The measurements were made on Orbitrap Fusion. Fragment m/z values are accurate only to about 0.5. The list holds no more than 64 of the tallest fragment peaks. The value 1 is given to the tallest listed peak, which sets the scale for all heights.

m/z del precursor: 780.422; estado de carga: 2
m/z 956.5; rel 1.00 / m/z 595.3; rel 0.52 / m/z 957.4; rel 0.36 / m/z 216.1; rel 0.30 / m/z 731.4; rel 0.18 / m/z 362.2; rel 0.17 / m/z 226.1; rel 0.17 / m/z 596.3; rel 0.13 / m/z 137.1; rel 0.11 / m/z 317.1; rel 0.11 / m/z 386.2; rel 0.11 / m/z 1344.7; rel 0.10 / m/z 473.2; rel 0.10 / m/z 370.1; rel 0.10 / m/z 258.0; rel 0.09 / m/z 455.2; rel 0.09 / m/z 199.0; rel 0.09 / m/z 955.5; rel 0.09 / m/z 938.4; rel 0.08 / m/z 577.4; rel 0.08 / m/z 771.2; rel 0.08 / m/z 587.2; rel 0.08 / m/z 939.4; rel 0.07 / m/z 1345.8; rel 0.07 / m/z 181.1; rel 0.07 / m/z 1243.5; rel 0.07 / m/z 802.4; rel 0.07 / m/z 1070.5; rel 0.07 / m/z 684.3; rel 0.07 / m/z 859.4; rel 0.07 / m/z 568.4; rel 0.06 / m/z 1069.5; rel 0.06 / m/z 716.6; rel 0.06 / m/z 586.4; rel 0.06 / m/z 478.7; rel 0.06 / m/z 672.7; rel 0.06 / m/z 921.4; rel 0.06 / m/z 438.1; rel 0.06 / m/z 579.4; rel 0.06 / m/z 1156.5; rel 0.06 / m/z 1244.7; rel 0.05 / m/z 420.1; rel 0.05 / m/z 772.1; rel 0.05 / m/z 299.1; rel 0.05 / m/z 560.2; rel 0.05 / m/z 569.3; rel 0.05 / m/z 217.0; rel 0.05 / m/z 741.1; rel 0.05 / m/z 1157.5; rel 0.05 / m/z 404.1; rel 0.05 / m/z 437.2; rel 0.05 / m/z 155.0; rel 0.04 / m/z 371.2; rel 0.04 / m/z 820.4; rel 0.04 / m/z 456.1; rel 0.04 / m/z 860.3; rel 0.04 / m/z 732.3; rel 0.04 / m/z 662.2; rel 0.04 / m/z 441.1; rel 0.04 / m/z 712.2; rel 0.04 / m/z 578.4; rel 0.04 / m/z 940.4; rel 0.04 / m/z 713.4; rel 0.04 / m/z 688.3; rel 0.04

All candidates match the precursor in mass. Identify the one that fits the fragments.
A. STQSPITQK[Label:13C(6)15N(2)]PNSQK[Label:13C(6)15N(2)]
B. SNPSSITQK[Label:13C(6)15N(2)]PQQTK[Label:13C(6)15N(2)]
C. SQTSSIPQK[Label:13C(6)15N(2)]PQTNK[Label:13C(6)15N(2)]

C, i.e. SQTSSIPQK[Label:13C(6)15N(2)]PQTNK[Label:13C(6)15N(2)].

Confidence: secure, 99%
Explained peaks:
155.0 y1
370.1 y3
595.3 y5
731.4 y6
859.4 y7
956.5 y8
478.7 y8^2
1069.5 y9
1344.7 y12
216.1 b2
317.1 b3
404.1 b4
137.1 y1-H2O
938.4 y8-H2O
199.0 b2-NH3
299.1 b3-H2O
386.2 b4-H2O
473.2 b5-H2O
586.4 b6-H2O
587.2 b6-NH3
684.3 b7-NH3
596.3 y5 M+1
732.3 y6 M+1
860.3 y7 M+1
957.4 y8 M+1
1345.8 y12 M+1